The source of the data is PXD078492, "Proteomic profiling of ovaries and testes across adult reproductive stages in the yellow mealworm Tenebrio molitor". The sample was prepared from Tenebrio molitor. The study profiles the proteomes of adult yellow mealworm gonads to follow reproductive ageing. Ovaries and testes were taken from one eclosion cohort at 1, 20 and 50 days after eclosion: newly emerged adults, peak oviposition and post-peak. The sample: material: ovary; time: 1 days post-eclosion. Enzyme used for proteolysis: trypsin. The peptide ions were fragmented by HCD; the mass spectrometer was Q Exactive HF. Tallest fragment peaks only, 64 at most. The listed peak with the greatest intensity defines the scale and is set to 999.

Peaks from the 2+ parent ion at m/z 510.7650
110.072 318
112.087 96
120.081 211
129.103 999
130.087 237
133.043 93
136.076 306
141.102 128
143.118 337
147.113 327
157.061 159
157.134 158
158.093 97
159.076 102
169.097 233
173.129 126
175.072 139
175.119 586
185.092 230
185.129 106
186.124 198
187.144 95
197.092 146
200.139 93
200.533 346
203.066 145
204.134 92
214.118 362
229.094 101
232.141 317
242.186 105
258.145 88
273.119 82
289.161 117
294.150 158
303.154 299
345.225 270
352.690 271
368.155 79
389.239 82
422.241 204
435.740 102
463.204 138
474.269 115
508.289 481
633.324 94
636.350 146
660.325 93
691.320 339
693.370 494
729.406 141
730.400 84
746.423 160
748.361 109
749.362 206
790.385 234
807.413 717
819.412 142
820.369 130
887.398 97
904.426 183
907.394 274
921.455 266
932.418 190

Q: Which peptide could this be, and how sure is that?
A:
- VNNGQYLGR, almost certain

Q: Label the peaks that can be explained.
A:
112.087: R-17 immonium
136.076: Y immonium
158.093: y1-17
175.119: y1
186.124: a2
197.092: b2-17
214.118: b2
232.141: y2
345.225: y3
368.155: b4-17
508.289: y4
636.350: y5
693.370: y6
790.385: y7-17
807.413: y7
904.426: y8-17
921.455: y8

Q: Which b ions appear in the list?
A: b2.